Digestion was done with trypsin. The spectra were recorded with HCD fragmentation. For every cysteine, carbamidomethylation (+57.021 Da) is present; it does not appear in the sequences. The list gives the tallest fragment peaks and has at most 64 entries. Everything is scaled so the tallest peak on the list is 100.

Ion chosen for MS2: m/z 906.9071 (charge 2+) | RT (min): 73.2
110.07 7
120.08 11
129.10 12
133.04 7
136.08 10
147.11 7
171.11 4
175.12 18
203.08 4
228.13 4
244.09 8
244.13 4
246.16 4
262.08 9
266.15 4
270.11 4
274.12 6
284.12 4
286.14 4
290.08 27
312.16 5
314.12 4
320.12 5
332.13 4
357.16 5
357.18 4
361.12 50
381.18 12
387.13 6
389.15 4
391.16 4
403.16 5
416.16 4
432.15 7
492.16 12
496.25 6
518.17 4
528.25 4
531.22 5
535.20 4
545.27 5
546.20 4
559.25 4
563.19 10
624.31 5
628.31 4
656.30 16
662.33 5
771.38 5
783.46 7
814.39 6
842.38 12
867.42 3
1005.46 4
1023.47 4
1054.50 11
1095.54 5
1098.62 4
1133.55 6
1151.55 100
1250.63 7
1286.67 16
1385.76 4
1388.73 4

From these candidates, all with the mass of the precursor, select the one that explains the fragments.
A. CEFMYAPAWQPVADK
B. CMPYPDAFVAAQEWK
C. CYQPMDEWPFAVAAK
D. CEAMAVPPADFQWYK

Choice D, CEAMAVPPADFQWYK.

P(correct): 0.99
Peaks accounted for: 1151.55 -> y9 | 361.12 -> b3 | 290.08 -> b2 | 656.30 -> int(PPADFQ) | 381.18 -> int(PPAD) | 129.10 -> y1-18 | 492.16 -> b4 | 1054.50 -> y8 | 120.08 -> imm. F | 563.19 -> b5 | 136.08 -> imm. Y | 262.08 -> a2 | 133.04 -> a1 | 147.11 -> y1 | 1133.55 -> y9-18 | 496.25 -> y3 | 274.12 -> int(AMA) | 771.38 -> y5 | 624.31 -> y4 | 403.16 -> int(EAMA) | 528.25 -> int(PPADF) | 332.13 -> int(EAM) | 535.20 -> a5 | 266.15 -> int(PPA) | 203.08 -> int(AM) | 171.11 -> int(AV) | 284.12 -> int(PAD) | 314.12 -> int(EAM-18) | 391.16 -> int(DFQ) | 559.25 -> int(PADFQ)